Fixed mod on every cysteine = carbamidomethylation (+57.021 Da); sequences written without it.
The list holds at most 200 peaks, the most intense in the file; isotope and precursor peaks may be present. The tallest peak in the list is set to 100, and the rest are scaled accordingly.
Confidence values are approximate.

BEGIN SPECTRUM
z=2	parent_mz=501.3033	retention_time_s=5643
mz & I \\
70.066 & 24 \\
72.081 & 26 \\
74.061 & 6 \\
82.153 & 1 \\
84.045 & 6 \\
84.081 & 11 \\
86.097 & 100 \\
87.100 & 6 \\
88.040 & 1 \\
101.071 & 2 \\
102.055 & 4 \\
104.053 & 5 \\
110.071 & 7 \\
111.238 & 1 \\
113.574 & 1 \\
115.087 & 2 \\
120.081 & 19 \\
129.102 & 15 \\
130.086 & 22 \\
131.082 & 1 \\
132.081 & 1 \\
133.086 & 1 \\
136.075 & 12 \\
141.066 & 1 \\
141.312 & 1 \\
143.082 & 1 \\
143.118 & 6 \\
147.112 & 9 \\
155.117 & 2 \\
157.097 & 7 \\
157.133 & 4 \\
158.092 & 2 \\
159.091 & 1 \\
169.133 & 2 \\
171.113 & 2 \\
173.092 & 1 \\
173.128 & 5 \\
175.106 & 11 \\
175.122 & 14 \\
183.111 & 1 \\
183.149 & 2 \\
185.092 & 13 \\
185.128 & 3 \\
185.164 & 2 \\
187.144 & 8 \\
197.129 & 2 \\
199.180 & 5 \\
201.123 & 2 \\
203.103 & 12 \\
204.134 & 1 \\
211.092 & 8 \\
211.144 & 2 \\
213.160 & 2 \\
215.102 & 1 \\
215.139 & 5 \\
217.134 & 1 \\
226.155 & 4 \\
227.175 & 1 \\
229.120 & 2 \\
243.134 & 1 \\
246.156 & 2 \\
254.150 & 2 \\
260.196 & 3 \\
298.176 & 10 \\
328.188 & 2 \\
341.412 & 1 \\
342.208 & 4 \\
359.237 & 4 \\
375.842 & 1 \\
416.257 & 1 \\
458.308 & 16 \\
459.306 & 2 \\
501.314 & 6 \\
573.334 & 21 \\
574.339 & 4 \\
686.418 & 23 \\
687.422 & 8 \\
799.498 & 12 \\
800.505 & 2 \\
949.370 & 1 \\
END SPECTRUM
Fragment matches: 86.10 is immonium L/I, 72.08 is immonium V, 686.42 is y6, 573.33 is y5, 458.31 is y4, 175.12 is y1, 185.09 is b2-H2O, 799.50 is y7, 203.10 is b2, 175.11 is a2, 298.18 is b3-H2O, 187.14 is int(TI-CO), 687.42 is y6+i, 74.06 is a1, 87.10 is immonium L/I+i, 215.14 is int(TI), 199.18 is int(IL-CO), 342.21 is y3-NH3, 157.13 is int(LA-CO), 359.24 is y3, 574.34 is y5+i, 185.13 is int(LA), 800.51 is y7+i, 158.09 is y1-NH3, 213.16 is int(VL), 328.19 is int(LDV), 201.12 is int(LD-CO), 246.16 is y2, 197.13 is int(TI-H2O), 185.16 is int(VL-CO), 229.12 is int(LD), 88.04 is immonium D, 215.10 is int(DV), 227.18 is int(IL)
Top candidate: TTILDVLAR
Match confidence: firm
Alternative assignments: none
PTMs: none
Elemental formula: C44H80N12O14
Precursor mass error: +0.4 ppm
Bonds covered: 7 of 8
Observed mass: 1000.592 Da

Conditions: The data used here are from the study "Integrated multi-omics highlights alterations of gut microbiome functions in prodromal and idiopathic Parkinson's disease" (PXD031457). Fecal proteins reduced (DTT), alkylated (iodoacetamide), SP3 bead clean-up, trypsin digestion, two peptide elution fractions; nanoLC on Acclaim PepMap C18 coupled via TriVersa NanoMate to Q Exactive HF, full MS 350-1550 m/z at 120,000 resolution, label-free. Recorded for this sample: organism: human gut metagenome; material: feces. The protease used was trypsin. The peptides were measured on Q Exactive HF.